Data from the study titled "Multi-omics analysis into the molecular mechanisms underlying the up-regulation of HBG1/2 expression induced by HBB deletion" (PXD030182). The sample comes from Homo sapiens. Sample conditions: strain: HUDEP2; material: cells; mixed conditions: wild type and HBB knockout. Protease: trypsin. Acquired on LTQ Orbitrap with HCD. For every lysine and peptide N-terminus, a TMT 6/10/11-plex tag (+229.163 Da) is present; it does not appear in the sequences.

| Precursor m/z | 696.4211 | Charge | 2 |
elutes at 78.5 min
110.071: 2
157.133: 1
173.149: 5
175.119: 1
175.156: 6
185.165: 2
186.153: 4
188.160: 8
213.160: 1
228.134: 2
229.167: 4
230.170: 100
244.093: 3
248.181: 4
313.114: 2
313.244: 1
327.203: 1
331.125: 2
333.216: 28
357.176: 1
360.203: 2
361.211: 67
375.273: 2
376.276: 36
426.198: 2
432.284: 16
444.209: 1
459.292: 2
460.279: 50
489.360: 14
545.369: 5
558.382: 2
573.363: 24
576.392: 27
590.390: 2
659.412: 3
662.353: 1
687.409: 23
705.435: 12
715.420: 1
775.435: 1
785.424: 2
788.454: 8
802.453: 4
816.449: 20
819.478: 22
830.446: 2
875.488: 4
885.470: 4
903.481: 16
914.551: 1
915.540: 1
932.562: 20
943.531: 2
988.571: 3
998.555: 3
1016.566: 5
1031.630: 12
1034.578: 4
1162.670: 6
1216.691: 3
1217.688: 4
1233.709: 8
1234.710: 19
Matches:
* MVLNESLK [0.99]
Mods: only the fixed ones
Precursor mass error: +1.2 ppm
Intensity explained: 85%
Bond coverage: 7 of 7
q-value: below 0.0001
Protein match: Ribosomal RNA processing protein 1 homolog A (RRP1, P56182)
Observed mass: 1390.828 Da
Residues the ladder does not order: none
Fragment matches: tag ion = 230.170, b1 = 361.211, b2 = 460.279, y1 = 376.276, a1 = 333.216, y3 = 576.392, b3 = 573.363, b4 = 687.409, y5 = 819.478, y6 = 932.562, b5 = 816.449, a2 = 432.284, b6 = 903.481, y2 = 489.360, y7 = 1031.630, y4 = 705.435, a5 = 788.454, b7 = 1016.566, a3 = 545.369, y5-NH3 = 802.453, a6 = 875.488, b6-H2O = 885.470, a4 = 659.412, internal NE = 244.093, a7 = 988.571, b7-H2O = 998.555, internal NES-H2O = 313.114, internal LN = 228.134, internal NES = 331.125, internal VL-CO = 185.165, y3-H2O = 558.382, y6-NH3 = 915.540, internal VLN = 327.203, internal LNE = 357.176, y6-H2O = 914.551, internal LNES = 444.209, internal VL = 213.160